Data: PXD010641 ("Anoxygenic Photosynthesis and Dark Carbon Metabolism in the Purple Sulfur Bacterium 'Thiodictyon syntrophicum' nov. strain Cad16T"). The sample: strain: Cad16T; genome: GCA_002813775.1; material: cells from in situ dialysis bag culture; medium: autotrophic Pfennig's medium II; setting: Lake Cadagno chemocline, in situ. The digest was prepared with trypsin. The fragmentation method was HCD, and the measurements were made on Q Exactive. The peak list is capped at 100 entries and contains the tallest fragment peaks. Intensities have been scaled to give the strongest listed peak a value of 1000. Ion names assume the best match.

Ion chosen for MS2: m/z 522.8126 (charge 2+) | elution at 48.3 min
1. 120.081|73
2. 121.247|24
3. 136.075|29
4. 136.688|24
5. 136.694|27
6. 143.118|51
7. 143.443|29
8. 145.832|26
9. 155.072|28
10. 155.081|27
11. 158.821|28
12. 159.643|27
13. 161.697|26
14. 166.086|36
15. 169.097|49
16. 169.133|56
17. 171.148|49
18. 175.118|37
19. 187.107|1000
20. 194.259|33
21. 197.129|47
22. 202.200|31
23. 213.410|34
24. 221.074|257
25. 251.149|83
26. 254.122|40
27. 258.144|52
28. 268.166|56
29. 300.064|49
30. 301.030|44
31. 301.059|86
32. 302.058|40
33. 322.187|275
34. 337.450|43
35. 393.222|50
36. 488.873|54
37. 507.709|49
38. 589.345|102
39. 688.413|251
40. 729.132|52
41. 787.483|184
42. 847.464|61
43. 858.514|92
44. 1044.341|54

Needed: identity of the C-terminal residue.
A, alanine.

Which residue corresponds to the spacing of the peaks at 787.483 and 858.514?
Subtraction gives 71.031, which matches the residue mass of alanine (A) (71.037).

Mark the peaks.
m/z 187.107: y2
m/z 322.187: b3
m/z 688.413: b7
m/z 787.483: b8
m/z 589.345: b6
m/z 858.514: b9
m/z 251.149: b2
m/z 268.166: internal APV
m/z 169.133: internal PV-CO
m/z 258.144: y3
m/z 169.097: y2-H2O
m/z 197.129: internal PV

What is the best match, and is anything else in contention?
LHAPVAVVAPA
P(correct): 99%

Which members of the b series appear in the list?
b2, b3, b6, b7, b8 and b9.

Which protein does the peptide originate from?
Light-harvesting protein (THSYN_30995, A0A2K8UII6), residues 67 to 77; the same sequence is also encoded elsewhere (other genes: 1).